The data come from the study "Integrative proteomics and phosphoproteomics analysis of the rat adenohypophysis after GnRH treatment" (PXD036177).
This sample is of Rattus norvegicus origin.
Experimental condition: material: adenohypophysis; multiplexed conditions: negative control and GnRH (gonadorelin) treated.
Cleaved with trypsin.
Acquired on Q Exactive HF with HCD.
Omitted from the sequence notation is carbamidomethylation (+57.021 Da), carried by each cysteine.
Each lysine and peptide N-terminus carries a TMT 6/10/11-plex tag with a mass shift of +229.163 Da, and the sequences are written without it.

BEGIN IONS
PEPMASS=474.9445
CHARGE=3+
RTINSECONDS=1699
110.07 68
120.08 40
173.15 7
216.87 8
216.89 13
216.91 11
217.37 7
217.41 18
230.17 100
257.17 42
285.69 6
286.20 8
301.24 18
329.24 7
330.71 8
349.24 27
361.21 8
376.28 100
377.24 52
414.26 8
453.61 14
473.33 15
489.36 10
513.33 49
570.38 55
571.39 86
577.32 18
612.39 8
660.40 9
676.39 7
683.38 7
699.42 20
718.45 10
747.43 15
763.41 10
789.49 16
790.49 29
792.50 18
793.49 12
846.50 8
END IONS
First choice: VM[Oxidation]TVSFHK - 99%
Formula: C59[13C]8H109N13[15N]2O16S
Monoisotopic mass: 1421.8107 Da
Error: +0.7 ppm
Intensity explained: 56%
Bond coverage: 6 of 7
Order taken from the database: M2-T3
Matched peaks: 110.07 Imm-H | 120.08 Imm-F | 230.17 intact tag | 257.17 y2(2+) | 301.24 a1 | 329.24 b1 | 330.71 y3(2+) | 376.28 y1 | 453.61 prec-64(3+) | 513.33 y2 | 577.32 b3 | 612.39 b4-64 | 660.40 y3 | 676.39 b4 | 699.42 b5-64 | 747.43 y4 | 763.41 b5 | 846.50 y5